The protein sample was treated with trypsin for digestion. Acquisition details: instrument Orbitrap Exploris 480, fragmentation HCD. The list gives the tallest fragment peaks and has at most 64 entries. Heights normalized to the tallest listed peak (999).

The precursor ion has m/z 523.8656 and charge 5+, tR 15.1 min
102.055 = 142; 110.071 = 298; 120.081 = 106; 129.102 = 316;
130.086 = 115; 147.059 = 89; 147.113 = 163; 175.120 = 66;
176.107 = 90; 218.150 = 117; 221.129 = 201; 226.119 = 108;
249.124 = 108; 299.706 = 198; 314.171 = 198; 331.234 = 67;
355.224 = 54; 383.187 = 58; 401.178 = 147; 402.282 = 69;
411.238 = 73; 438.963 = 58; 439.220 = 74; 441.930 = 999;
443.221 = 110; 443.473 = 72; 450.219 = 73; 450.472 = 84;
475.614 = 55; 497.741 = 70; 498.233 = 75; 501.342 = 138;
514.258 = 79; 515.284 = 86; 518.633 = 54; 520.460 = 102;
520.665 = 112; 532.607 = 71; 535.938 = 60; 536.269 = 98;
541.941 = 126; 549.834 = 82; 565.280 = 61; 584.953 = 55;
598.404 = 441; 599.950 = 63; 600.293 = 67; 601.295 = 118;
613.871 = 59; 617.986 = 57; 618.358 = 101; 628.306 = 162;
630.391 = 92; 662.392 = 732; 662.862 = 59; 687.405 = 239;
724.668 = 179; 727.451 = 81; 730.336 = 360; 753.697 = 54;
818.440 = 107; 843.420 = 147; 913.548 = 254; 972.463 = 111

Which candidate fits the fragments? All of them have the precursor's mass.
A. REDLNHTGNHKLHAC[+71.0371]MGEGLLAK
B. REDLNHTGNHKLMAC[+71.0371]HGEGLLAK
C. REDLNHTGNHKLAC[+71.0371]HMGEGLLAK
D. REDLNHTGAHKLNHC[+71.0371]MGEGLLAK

The peptide is REDLNHTGAHKLNHC[+71.0371]MGEGLLAK (D).

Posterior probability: 85%
Annotated peaks:
147.113,y1
218.150,y2
331.234,y3
501.342,y5
630.391,y6
687.405,y7
818.440,y8
565.280,y10²⁺
401.178,b3
514.258,b4
628.306,b5
383.187,b6²⁺
497.741,b9²⁺
541.941,b14³⁺
599.950,b15³⁺
724.668,b19³⁺
129.102,y1-H2O
130.086,y1-NH3
249.124,b4-NH3²⁺
520.460,precursor-NH3⁵⁺
102.055,E immonium
110.071,H immonium
520.665,precursor-NH3⁵⁺ M+1